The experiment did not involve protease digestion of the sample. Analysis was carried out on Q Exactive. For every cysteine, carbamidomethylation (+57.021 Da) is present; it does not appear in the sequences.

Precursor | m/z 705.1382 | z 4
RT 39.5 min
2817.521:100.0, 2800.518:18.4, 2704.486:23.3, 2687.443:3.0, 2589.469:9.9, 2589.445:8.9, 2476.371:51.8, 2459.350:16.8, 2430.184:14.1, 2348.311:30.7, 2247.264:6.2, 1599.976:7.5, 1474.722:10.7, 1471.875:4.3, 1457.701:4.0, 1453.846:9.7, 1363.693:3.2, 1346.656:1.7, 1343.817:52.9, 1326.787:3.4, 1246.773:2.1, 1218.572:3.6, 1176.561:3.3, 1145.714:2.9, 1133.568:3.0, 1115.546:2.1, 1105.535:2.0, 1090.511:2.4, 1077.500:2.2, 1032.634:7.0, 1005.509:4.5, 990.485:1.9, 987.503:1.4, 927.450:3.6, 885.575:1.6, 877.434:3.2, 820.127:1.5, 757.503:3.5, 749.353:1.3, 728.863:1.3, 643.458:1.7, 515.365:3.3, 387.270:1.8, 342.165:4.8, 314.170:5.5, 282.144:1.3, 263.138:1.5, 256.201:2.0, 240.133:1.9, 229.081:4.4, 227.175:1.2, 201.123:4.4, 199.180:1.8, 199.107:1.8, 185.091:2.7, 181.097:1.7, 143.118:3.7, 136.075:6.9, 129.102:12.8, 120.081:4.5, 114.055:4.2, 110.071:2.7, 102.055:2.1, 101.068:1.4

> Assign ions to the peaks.
2817.521 is p, 1343.817 is y11, 2476.371 is y20, 2348.311 is y19, 2704.486 is y22, 2459.350 is y20-NH3, 1474.722 is b12, 2589.469 is y21, 1453.846 is y12-H2O, 1599.976 is y13, 1032.634 is y8, 136.075 is Y immonium, 2247.264 is y18, 314.170 is a3, 342.165 is b3, 120.081 is F immonium, 229.081 is b2, 1471.875 is y12, 114.055 is b1, 1457.701 is b12-NH3, 927.450 is b8, 1218.572 is b10, 757.503 is y6, 1326.787 is y11-NH3, 515.365 is y4, 2687.443 is y22-NH3, 1145.714 is y9, 1090.511 is b9, 102.055 is E immonium, 1246.773 is y10, 199.107 is int. PT, 387.270 is y3, 181.097 is int. PT-H2O, 1346.656 is b11, 643.458 is y5, 728.863 is b12-H2O++

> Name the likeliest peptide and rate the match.
(+42.01)-ADIQTERAYQKQPTIFQNKKRVL
Match probability: 0.99
Could also be: none

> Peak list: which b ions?
b1, b2, b3, b8, b9, b10, b11 and b12.

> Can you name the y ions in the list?
y3, y4, y5, y6, y8, y9, y10, y11, y12, y13, y18, y19, y20, y21 and y22.